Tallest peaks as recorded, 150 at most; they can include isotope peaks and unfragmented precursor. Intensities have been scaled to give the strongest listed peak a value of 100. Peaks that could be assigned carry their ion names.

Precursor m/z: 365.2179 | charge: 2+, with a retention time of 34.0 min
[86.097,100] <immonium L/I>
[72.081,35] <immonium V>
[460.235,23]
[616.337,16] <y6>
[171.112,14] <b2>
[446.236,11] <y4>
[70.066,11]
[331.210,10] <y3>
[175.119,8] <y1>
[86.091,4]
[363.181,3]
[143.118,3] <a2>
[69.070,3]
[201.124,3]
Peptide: LGIDVGR 99%
Modifications: none; Precursor mass error: +4.3 ppm; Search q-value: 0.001; Measured neutral mass: 728.421 Da; Residues the ladder does not order: V5-G6

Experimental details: The biological source of the sample is Microbacterium sp. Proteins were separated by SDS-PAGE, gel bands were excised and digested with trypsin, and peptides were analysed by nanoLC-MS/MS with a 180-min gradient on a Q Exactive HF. Recorded for this sample: strain: HG3. enzyme=trypsin. Instrument for these spectra: Q Exactive HF.